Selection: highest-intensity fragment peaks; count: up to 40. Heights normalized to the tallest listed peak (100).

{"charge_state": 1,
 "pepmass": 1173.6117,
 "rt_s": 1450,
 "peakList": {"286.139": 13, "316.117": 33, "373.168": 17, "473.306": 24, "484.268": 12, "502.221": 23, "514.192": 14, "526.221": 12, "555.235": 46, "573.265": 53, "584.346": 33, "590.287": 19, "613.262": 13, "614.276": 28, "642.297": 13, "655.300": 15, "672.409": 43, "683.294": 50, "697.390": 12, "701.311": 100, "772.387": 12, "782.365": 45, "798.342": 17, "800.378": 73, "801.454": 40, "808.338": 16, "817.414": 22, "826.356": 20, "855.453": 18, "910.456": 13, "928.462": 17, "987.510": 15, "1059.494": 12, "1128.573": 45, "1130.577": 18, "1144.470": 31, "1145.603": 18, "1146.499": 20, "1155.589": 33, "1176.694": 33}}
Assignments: 473.306 (y4), 672.409 (y6), 801.454 (y7), 987.510 (y9), 373.168 (b4), 502.221 (b5), 573.265 (b6), 701.311 (b7), 800.378 (b8), 928.462 (b9), 584.346 (y5-17), 555.235 (b6-18), 683.294 (b7-18), 782.365 (b8-18), 910.456 (b9-18), 772.387 (a8), 1155.589 (precursor-18), 286.139 (internal-VAD), 316.117 (internal-ADE)
What it could be:
1. SVADEAQVQKV (confidence 0.99)
Formula: C49H84N14O19
Precursor mass error: +0.6 ppm
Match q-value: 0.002
Taxon: Homo sapiens
Observed mass: 1172.604 Da

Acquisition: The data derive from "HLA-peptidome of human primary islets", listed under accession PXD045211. Source organism: Homo sapiens. Recorded for this sample: material: pancreatic islets; clinical group: non-diabetic donor; treatment: none (untreated); extract: HLA class I-bound peptides (W6/32 immunoprecipitation). Undigested sample; no protease applied. These spectra were measured on timsTOF SCP.